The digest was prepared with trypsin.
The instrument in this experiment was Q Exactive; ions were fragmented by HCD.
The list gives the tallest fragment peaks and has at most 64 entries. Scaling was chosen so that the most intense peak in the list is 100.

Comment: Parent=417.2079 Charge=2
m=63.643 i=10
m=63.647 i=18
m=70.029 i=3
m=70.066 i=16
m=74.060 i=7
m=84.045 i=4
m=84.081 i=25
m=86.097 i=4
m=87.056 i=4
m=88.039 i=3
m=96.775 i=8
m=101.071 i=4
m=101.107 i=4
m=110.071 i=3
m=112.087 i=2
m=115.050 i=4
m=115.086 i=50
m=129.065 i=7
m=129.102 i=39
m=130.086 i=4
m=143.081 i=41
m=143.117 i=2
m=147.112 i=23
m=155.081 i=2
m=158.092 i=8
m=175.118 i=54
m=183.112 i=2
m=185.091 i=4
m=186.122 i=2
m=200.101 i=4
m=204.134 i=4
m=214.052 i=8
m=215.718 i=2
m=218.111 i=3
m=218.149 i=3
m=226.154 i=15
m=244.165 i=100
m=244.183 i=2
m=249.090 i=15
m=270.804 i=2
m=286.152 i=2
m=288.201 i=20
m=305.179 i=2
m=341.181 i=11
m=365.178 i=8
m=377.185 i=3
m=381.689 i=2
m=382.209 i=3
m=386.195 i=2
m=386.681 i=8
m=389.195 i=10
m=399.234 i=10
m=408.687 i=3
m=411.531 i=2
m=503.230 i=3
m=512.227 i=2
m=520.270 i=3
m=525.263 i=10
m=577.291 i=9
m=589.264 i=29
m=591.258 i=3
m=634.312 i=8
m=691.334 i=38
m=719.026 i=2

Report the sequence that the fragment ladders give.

For the precursor at m/z 417.2079 in charge state 2+, the neutral mass is 832.401 Da.

Reading from the C-terminal end, the y series starts at water plus a proton (19.018):
y1 147.112: +128.094 = K
y2 218.149: +71.037 = A
y3 305.179: +87.030 = S
y(n) 520.270: +215.091 = possibly N + T, or Q + S (order not shown)
y(n) 577.291: +57.021 = G
y(n) 634.312: +57.021 = G
y(n) 691.334: +57.022 = G
From the last y ion to the intact peptide (MH+): 142.07 = maybe A + A

From the N-terminus, the b series, with one proton (1.007) as its origin:
b2 143.081: +142.074 = maybe A + A
b3 200.101: +57.020 = G

The steps fix <142.074>GGG<215.091>SAK, where a mass stands for residues that they leave open.

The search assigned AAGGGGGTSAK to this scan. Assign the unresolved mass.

142.074: AA, 142.074 by calculation
215.091: GGT, 215.091 by calculation
The peptide's calculated mass is 832.404 Da.

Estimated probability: 99%
Fragment matches: {"74.060": "immonium T", "84.081": "immonium K-NH3", "101.107": "immonium K", "115.086": "a2", "129.102": "y1-H2O", "130.086": "y1-NH3", "143.081": "b2", "147.112": "y1", "200.101": "b3", "218.149": "y2", "305.179": "y3", "381.689": "y10++", "520.270": "y6", "577.291": "y7", "634.312": "y8", "691.334": "y9"}